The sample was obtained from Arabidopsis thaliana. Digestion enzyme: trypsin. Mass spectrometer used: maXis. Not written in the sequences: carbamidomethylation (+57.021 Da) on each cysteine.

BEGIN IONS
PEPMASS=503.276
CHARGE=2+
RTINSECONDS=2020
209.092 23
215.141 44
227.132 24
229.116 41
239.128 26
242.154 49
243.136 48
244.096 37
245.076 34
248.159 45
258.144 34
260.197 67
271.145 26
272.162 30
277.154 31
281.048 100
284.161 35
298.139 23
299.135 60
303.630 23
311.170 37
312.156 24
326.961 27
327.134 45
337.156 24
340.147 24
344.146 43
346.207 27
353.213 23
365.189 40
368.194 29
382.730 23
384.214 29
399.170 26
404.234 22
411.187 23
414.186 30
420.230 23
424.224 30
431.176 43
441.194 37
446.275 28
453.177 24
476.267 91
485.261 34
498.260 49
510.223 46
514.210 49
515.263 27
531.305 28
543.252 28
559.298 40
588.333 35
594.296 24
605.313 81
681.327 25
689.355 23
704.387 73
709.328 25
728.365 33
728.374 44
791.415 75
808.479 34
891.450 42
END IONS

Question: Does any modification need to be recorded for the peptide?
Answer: None.

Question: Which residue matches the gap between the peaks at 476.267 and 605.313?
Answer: Gap of 129.046 observed, consistent with residue mass 129.043 for glutamate (E).

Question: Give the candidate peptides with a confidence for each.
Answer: LTSVEDLTK
Confidence in the match: confident
Other possibilities: none close

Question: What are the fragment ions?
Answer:
248.159 y2
476.267 y4
605.313 y5
704.387 y6
791.415 y7
215.141 b2
284.161 b3-H2O